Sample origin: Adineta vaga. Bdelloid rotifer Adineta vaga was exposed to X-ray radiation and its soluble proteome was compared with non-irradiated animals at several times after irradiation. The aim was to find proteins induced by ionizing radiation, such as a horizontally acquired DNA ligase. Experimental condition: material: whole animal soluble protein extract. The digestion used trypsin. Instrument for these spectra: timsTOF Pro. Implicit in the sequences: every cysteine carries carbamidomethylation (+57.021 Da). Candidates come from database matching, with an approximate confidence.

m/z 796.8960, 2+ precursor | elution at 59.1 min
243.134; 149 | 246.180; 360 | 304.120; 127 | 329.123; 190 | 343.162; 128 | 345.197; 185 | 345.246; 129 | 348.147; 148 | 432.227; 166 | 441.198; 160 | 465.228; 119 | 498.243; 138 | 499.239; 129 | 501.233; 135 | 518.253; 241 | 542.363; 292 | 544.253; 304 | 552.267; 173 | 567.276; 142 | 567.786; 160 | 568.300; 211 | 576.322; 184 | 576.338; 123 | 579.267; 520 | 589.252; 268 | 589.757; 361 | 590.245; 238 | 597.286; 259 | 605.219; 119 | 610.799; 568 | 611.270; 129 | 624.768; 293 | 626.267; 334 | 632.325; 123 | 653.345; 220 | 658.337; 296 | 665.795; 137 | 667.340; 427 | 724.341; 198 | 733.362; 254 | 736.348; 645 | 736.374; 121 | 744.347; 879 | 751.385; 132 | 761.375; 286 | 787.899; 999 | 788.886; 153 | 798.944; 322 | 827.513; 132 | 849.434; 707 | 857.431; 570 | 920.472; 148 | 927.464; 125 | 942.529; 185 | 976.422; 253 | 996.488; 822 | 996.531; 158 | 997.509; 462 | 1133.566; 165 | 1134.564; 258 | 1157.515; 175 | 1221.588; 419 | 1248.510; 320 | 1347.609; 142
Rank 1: AGMLSHFLCCAVVK (prob. 0.99)
Modified residues: only the fixed ones
Chemical formula: C69H113N19O18S3
Theoretical neutral mass: 1591.7673 Da
Mass error: +6.4 ppm
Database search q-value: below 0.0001
Precursor neutral mass: 1591.777 Da
Fragment ions: 246.180 = y2, 345.246 = y3, 567.276 = y9^2, 576.322 = y5, 579.267 = b6-18, 589.252 = b10^2, 589.757 = b10^2 iso1, 597.286 = b6, 610.799 = y10^2, 624.768 = b11^2, 658.337 = y11-18^2, 667.340 = y11^2, 724.341 = y12-17^2, 736.348 = y6, 744.347 = b7, 761.375 = y13^2, 787.899 = p-18^2, 849.434 = y7, 857.431 = b8, 996.488 = y8, 1133.566 = y9, 1248.510 = b11, 1347.609 = b12